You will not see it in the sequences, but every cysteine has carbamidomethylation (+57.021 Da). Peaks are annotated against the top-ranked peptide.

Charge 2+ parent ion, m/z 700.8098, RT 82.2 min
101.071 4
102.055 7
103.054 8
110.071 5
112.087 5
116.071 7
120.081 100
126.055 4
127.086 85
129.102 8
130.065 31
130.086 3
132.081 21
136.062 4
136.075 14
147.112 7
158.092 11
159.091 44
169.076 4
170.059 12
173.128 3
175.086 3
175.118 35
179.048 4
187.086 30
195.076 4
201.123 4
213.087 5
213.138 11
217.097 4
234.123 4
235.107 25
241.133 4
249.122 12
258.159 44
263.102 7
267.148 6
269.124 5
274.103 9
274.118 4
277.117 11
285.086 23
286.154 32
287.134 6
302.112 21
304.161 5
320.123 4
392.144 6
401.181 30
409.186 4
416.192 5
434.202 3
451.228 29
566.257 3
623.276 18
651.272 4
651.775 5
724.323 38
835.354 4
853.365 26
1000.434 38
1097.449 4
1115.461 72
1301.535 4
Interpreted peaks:
imm(E): 102.055
imm(R-17): 112.087
imm(F): 120.081
y1-17: 158.092
imm(W): 159.091
y1: 175.118
DF-28 internal: 235.107
FE-28 internal: 249.122
a2: 258.159
DF internal: 263.102
TGD internal: 274.103
WD-28 internal: 274.118
FE internal: 277.117
b2: 286.154
y2-17: 287.134
WD internal: 302.112
y2: 304.161
GDF internal: 320.123
DFE internal: 392.144
b3: 401.181
y3-17: 434.202
y3: 451.228
y4: 566.257
y5: 623.276
y10^2: 651.272
y10^2+i: 651.775
y6: 724.323
b7: 835.354
y7: 853.365
y8: 1000.434
b9: 1097.449
y9: 1115.461
y10: 1301.535
Potential peptides:
1. VWDFETGDFER (confident)
PTMs: none; Molecular formula: C64H85N15O21; Theoretical neutral mass: 1399.6044 Da; Precursor error: +0.4 ppm; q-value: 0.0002; Protein match: Lissencephaly-1 homolog (Bma-lis-1, A0A4E9F825); Residues: 134-144; Order taken from the database: none

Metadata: Source species: Brugia malayi. Conditions of this sample: material: microfilariae; time: microfilariae; treatment: PNGase F deglycosylation in 18O water; extract: total tryptic peptides (no enrichment). The digest was prepared with trypsin. Acquisition: HCD on Q Exactive.